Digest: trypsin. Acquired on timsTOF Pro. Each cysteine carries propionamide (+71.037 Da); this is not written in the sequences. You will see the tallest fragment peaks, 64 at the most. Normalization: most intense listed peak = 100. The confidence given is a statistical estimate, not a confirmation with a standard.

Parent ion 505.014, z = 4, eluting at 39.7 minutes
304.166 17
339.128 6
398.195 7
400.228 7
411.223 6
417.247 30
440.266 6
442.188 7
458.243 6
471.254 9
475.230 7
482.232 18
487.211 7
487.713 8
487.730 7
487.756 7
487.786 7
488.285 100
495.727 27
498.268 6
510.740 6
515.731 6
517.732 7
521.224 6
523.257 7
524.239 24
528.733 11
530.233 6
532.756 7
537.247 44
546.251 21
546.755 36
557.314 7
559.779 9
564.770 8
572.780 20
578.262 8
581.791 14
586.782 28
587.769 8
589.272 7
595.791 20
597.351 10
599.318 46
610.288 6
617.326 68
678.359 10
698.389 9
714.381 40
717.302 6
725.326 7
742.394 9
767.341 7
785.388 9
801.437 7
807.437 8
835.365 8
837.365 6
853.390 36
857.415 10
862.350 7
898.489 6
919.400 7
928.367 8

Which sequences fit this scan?
KTCAYTNHTVLPEALER
Estimated probability: 99%

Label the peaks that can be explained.
304.166 y2+ | 417.247 y3+ | 488.285 y4+ | 617.326 y5+ | 714.381 y6+ | 475.230 b4+ | 853.390 b7+ | 495.727 b8++ | 546.251 b9++ | 595.791 b10++ | 471.254 y4-NH3+ | 599.318 y5-H2O+ | 487.211 b8-NH3++ | 537.247 b9-H2O++ | 586.782 b10-H2O++ | 411.223 internal LPEA | 487.713 b8-NH3++ 13C

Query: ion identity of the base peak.
mz=488.285; ion=y4+; description=the last 4 residues (ALER), charge 1+

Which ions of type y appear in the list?
y2, y3, y4, y5 and y6.